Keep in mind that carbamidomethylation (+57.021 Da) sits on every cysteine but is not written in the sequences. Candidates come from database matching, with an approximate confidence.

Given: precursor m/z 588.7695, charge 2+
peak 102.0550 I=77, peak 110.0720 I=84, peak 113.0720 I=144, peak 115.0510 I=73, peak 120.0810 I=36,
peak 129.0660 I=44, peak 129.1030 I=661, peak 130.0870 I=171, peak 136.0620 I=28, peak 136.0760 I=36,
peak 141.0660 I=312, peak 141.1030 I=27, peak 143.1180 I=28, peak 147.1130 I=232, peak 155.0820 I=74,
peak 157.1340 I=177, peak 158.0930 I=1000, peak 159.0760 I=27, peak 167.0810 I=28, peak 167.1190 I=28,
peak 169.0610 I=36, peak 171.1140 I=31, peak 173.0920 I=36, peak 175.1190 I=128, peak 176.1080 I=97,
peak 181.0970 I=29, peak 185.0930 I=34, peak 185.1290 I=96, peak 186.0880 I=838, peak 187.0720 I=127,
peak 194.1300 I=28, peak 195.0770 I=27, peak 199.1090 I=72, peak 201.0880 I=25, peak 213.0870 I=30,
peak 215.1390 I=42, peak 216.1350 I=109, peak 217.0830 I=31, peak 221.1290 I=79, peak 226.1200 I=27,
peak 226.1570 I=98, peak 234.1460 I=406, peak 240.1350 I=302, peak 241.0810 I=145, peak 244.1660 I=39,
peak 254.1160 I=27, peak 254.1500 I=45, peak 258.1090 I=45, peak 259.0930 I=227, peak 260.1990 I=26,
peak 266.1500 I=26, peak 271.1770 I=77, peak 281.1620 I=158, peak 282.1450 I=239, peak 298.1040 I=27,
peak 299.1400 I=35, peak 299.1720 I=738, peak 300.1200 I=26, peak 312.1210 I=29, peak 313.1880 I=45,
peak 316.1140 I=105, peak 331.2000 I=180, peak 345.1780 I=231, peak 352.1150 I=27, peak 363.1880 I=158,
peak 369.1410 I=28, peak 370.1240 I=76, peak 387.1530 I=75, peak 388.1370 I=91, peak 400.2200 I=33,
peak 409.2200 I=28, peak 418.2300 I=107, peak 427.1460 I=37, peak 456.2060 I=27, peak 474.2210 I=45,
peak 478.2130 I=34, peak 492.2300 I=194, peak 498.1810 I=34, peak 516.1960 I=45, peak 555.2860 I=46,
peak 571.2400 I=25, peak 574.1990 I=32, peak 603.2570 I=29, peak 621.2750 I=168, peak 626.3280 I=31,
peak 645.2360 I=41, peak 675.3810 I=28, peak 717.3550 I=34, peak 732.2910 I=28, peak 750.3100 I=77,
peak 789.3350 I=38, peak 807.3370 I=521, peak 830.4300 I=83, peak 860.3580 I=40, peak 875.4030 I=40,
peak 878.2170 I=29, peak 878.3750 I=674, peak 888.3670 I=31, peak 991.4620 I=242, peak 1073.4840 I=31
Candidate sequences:
1. NALAGEEEESK 99%
Calculated monoisotopic mass: 1175.5306 Da; Bonds covered: 9 of 10; Source protein: Ribosomal protein L19 (NCU05804, Q7S5N9); Residues: 182-192; Protein's organism: Neurospora crassa; Residues the ladder does not order: N1-A2
What each peak is:
- a2, 158.0930
- b2, 186.0880
- b3, 299.1720
- y8, 878.3750
- y1-H2O, 129.1030
- y7, 807.3370
- y2, 234.1460
- y9, 991.4620
- b3-NH3, 282.1450
- y1, 147.1130
- y3-H2O, 345.1780
- int(EE), 259.0930
- y4, 492.2300
- int(AL-CO), 157.1340
- y1-NH3, 130.0870
- y5, 621.2750
- b3-H2O, 281.1620
- y3, 363.1880
- int(EE-H2O), 241.0810
- int(GE), 187.0720
- y2-H2O, 216.1350
- int(GEE), 316.1140
- int(AL), 185.1290
- int(EEE), 388.1370
- Imm-E, 102.0550
- a3, 271.1770
- y6, 750.3100
- int(EEE-H2O), 370.1240
- int(AGEE), 387.1530
- int(AGE), 258.1090
- int(ALAG), 313.1880
- y4-H2O, 474.2210
- int(AG), 129.0660
- y8-H2O, 860.3580
- y7-H2O, 789.3350
- b2-NH3, 169.0610
- int(ES), 217.0830
- y5-H2O, 603.2570
- b5-H2O, 409.2200
- int(GE-CO), 159.0760
- int(GEE-H2O), 298.1040

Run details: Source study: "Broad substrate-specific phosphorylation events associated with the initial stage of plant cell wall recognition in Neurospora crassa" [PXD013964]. Biological source: Neurospora crassa. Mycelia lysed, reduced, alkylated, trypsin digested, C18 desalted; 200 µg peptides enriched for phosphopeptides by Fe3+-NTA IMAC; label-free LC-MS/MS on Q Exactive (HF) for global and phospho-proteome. Enzymatic digestion was performed using trypsin.